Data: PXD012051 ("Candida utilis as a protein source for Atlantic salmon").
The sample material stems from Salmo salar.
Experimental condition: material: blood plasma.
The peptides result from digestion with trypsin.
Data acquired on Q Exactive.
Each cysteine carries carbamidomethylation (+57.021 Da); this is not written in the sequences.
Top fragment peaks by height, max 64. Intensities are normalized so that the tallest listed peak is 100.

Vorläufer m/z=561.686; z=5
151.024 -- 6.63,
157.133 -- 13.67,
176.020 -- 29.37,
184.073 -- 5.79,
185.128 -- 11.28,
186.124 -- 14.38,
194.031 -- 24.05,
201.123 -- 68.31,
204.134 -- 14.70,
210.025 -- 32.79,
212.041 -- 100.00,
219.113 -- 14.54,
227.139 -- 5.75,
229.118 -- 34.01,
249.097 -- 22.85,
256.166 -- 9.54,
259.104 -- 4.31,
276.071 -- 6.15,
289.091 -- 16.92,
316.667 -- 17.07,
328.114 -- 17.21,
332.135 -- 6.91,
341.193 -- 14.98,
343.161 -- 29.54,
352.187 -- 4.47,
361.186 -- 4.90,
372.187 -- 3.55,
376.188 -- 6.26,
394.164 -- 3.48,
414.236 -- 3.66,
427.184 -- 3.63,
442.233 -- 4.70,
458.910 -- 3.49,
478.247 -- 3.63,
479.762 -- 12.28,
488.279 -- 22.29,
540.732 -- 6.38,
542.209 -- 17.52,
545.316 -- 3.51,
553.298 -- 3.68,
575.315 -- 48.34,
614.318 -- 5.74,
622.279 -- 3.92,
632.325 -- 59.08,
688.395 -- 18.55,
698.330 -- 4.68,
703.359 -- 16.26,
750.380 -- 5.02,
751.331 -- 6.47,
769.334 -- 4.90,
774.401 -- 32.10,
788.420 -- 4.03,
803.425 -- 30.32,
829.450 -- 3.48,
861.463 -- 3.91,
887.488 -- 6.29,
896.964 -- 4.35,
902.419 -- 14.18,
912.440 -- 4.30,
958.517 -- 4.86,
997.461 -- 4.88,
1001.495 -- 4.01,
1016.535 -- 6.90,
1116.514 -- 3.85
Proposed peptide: DINVGFEKIPDDVDAAFAIAAPGHHGK (0.99)
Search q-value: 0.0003
Source protein: Vitronectin (LOC106581031, A0A1S3NSE7)
Residues whose order the peaks leave open: D1-I2, G5-I9, P10-A16, P22-G23, G26-K27
Annotation: {"y(2)-H2O": 186.124, "a(2)": 201.123, "y(2)": 204.134, "b(2)": 229.118, "AIA internal": 256.166, "y(6)^2+": 316.667, "PDD internal": 328.114, "y(3)": 341.193, "b(3)": 343.161, "y(7)^2+": 352.187, "AAFA internal": 361.186, "a(4)": 414.236, "PDDV internal": 427.184, "b(4)": 442.233, "y(4)": 478.247, "y(10)^2+": 479.762, "PDDVD internal": 542.209, "y(11)^2+": 553.298, "y(6)": 632.325, "y(7)": 703.359, "y(8)": 774.401, "y(9)": 887.488, "y(10)": 958.517, "b(9)": 1016.535}